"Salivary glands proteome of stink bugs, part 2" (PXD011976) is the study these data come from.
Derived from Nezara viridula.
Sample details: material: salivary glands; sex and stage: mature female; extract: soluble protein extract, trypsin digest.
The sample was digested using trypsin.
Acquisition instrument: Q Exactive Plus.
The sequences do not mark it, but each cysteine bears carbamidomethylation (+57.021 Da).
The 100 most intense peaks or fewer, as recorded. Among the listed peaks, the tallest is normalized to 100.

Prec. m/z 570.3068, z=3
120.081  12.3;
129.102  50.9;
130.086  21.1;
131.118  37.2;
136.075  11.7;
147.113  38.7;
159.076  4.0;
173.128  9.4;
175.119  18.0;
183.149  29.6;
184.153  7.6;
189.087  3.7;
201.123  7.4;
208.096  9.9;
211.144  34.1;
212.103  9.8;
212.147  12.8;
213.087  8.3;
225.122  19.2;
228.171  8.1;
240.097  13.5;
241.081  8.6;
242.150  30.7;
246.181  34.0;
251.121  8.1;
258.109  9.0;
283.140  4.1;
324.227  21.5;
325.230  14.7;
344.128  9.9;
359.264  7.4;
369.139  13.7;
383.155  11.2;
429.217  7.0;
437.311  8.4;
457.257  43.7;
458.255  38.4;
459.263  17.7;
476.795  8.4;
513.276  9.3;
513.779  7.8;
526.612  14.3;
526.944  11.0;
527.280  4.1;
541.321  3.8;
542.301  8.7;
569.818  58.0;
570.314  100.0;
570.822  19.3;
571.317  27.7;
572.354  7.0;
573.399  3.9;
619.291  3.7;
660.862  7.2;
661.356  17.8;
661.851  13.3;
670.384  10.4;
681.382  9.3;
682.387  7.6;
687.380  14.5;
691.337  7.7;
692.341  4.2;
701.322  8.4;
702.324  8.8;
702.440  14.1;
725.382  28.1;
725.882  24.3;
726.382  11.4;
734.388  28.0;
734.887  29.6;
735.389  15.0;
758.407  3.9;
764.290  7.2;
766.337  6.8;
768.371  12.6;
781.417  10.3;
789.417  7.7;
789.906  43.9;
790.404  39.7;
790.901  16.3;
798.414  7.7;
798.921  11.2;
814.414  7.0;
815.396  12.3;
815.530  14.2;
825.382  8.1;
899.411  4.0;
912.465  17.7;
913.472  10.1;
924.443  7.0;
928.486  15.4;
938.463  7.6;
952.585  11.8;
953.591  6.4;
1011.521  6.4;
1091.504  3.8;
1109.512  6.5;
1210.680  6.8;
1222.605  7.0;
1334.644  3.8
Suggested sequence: LQEQEEHIETLIVK
ID confidence: 99%
Also possible: none
Theoretical neutral mass: 1707.9043 Da
Explained intensity: 37%
Backbone bonds with an ion: 12 of 13
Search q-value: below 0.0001
Protein: Paramyosin (NEZAVI_LOCUS5173, A0A9P0EAR6)
Species: Nezara viridula
Order taken from the database: E3-Q4
Labelled peaks: 129.10 [y1-H2O]; 130.09 [y1-NH3]; 147.11 [y1]; 225.12 [b2-NH3]; 228.17 [y2-H2O]; 242.15 [b2]; 246.18 [y2]; 359.26 [y3]; 476.80 [y8++]; 541.32 [y9++]; 573.40 [y5]; 619.29 [b10++]; 660.86 [y11-H2O++]; 661.36 [y11-NH3++]; 702.44 [y6]; 725.38 [y12-H2O++]; 725.88 [y12-H2O++ iso1]; 726.38 [y12-H2O++ iso2]; 734.39 [y12++]; 734.89 [y12++ iso1]; 735.39 [y12++ iso2]; 789.42 [y13-H2O++]; 789.91 [y13-NH3++]; 790.40 [y13-NH3++ iso1]; 790.90 [y13-NH3++ iso2]; 798.41 [y13++]; 798.92 [y13++ iso1]; 815.53 [y7]; 952.59 [y8]; 953.59 [y8 iso1]; 1210.68 [y10]